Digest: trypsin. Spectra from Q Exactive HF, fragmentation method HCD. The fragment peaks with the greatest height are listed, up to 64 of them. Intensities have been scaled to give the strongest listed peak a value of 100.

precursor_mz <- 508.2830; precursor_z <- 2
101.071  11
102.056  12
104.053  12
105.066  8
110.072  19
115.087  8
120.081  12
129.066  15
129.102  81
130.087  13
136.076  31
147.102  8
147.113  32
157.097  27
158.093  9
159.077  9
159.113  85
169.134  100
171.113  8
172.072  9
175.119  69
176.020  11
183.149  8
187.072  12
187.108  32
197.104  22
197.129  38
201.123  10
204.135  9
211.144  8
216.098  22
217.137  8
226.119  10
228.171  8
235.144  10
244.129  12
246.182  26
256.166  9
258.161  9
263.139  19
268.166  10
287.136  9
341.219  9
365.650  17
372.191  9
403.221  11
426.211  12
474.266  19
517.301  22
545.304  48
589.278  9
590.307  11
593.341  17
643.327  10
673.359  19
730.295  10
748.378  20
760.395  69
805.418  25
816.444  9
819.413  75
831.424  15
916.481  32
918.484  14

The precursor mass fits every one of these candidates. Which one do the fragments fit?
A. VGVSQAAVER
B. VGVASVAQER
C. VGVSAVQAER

Chosen: A (VGVSQAAVER). A count of matched b and y ions gives 8 for A, 5 for B and 6 for C.

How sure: 0.99
Ions assigned: 101.071 -> Q immonium, 102.056 -> E immonium, 129.102 -> a(2), 157.097 -> b(2), 158.093 -> y(1)-NH3, 175.119 -> y(1), 226.119 -> int(GVS-H2O), 228.171 -> a(3), 244.129 -> int(GVS), 256.166 -> b(3), 287.136 -> y(2)-NH3, 372.191 -> y(7)-NH3++, 474.266 -> y(4), 545.304 -> y(5), 673.359 -> y(6), 760.395 -> y(7), 916.481 -> y(9)